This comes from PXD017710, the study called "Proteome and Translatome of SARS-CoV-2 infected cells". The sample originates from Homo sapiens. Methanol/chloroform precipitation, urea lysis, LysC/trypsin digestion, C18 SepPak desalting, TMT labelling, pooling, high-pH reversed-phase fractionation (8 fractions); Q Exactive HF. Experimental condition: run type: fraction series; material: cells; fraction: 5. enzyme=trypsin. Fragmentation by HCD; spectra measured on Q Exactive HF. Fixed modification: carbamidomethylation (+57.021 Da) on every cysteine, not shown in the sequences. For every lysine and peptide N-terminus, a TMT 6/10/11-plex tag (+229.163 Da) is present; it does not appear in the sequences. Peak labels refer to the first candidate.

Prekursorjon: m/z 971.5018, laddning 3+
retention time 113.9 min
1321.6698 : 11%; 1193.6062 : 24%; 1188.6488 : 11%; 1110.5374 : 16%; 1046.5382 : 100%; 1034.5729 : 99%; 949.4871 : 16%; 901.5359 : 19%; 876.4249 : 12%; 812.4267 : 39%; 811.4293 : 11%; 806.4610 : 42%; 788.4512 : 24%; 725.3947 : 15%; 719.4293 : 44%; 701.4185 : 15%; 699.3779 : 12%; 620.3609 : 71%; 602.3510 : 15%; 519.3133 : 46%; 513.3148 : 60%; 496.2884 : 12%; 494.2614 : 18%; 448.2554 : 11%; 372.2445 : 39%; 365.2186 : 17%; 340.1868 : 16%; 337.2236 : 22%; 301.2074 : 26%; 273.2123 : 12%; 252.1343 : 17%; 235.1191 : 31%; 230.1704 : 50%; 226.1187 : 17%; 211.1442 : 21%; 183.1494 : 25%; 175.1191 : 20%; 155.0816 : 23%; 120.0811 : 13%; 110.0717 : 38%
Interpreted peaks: 175.1191 -> y(1) +R | 513.3148 -> y(4) +PQL | 876.4249 -> y(7) +SM[Oxidation]E | 1110.5374 -> y(9) +PH | 301.2074 -> b(1) +A | 372.2445 -> b(2) +A | 519.3133 -> b(3) +F | 620.3609 -> b(4) +T | 719.4293 -> b(5) +V | 806.4610 -> b(6) +S | 1034.5729 -> b(8) +LD | 1188.6488 -> b(10) +PG | 496.2884 -> y(4)-NH3 | 725.3947 -> y(6)-CH4SO | 812.4267 -> y(7)-CH4SO | 949.4871 -> y(8)-CH4SO | 1046.5382 -> y(9)-CH4SO | 1193.6062 -> y(10)-CH4SO | 1321.6698 -> y(11)-CH4SO | 602.3510 -> b(4)-H2O | 701.4185 -> b(5)-H2O | 788.4512 -> b(6)-H2O | 901.5359 -> b(7)-H2O | 273.2123 -> a(1) | 155.0816 -> int PG | 183.1494 -> int PL-CO | 211.1442 -> int PL | 226.1187 -> int PQ | 235.1191 -> int PH | 252.1343 -> int PGP | 340.1868 -> int PLE | 365.2186 -> int PGPL | 494.2614 -> int PGPLE | 110.0717 -> immonium H | 120.0811 -> immonium F | 230.1704 -> tag ion
Proposed peptide: AAFTVSLDPGPLEQFPHSM[Oxidation]EPQLR - 99%
Molecular formula: C128[13C]4H203N32[15N]O39S | Calculated mass: 2911.4741 Da | Precursor mass error: +3.2 ppm | Explained intensity: 95% | Bonds covered: 12 of 23 | Protein: mRNA turnover protein 4 homolog (MRTO4, Q9UKD2) | Protein positions: 131-154 | Protein's organism: Homo sapiens | Observed mass: 2911.484 Da | Residues whose order the peaks leave open: L7-D8, P9-G10, P11-F15, P16-H17, S18-E20, P21-L23